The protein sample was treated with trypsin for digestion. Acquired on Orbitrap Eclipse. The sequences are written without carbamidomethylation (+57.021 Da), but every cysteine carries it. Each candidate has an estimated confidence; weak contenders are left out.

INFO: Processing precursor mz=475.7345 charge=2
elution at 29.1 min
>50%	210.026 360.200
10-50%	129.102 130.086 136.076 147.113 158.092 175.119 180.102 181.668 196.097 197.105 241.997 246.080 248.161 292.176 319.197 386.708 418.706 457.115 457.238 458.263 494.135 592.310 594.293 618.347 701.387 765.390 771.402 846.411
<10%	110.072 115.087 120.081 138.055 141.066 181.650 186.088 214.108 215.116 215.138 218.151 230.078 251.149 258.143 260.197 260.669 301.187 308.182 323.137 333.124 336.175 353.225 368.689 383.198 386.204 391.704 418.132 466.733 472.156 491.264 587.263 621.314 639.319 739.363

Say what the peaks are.
147.113 y1, 248.161 y2, 319.197 y3, 618.347 y6, 765.390 y7, 383.198 y7^2, 418.706 y8^2, 186.088 b2, 333.124 b3, 129.102 y1-18, 130.086 y1-17, 301.187 y3-18, 701.387 y7-64, 158.092 a2, 466.733 precursor-18^2

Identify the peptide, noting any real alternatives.
NAM[Oxidation]DALATK (confidence 99%)

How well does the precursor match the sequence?
Referenced to the computed m/z of 475.7342, the error is +0.6 ppm.